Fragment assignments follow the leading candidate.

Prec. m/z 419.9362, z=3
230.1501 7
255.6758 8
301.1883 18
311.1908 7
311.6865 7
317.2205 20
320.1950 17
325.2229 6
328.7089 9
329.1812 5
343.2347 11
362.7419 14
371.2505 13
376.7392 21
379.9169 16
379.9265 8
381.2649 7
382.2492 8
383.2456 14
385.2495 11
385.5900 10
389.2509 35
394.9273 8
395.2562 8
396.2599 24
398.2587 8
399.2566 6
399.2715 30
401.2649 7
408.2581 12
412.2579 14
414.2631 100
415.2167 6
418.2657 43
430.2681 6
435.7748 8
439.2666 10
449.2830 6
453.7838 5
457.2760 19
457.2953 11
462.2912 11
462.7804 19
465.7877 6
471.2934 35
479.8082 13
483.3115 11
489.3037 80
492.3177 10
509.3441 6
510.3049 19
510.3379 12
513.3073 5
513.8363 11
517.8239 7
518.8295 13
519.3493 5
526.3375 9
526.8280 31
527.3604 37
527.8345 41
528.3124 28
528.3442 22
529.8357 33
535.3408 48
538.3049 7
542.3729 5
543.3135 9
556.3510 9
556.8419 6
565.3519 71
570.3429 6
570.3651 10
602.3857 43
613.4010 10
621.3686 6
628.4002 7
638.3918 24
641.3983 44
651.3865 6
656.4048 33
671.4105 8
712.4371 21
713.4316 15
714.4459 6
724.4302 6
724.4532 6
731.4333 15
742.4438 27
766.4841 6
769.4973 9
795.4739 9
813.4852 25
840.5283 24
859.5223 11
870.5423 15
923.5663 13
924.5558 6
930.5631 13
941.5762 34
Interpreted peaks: 317.2205 -> y3 +KLG, 418.2657 -> y4 +T, 489.3037 -> y5 +A, 602.3857 -> y6 +L, 731.4333 -> y7 +E, 859.5223 -> y8 +K, 430.2681 -> y8++, 930.5631 -> y9 +A, 465.7877 -> y9++, 529.8357 -> y10++ +K, 565.3519 -> y11++ +A, 399.2715 -> b4, 527.3604 -> b5 +K, 656.4048 -> b6 +E, 328.7089 -> b6++, 769.4973 -> b7 +L, 385.2495 -> b7++, 840.5283 -> b8 +A, 941.5762 -> b9 +T, 471.2934 -> b9++, 535.3408 -> b10++ +K, 713.4316 -> y7-H2O, 457.2760 -> y9-NH3++, 556.3510 -> y11-H2O++, 556.8419 -> y11-NH3++, 381.2649 -> b4-H2O, 382.2492 -> b4-NH3, 510.3379 -> b5-NH3, 255.6758 -> b5-NH3++, 638.3918 -> b6-H2O, 320.1950 -> b6-NH3++, 376.7392 -> b7-NH3++, 412.2579 -> b8-NH3++, 923.5663 -> b9-H2O, 924.5558 -> b9-NH3, 462.2912 -> b9-H2O++, 462.7804 -> b9-NH3++, 526.3375 -> b10-H2O++, 526.8280 -> b10-NH3++, 414.2631 -> precursor-NH3+++, 230.1501 -> internal-TK, 301.1883 -> internal-ATK, 325.2229 -> internal-TKL-H2O, 329.1812 -> internal-AKE, 343.2347 -> internal-TKL, 415.2167 -> internal-ELAT
Matches:
#1 KAKAKELATKLG [firm]
PTMs: none; Theoretical neutral mass: 1256.7816 Da; Error: +4.1 ppm; Backbone bonds with an ion: 10 of 11; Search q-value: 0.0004; Protein's organism: Mus musculus; Neutral mass: 1256.787 Da

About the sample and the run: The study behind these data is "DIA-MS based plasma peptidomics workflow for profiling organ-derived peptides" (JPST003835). Sampled organism(s): Mus musculus. Sample conditions: material: liver; extract: endogenous peptide extract. Undigested sample; no protease applied. The spectra were recorded on timsTOF HT.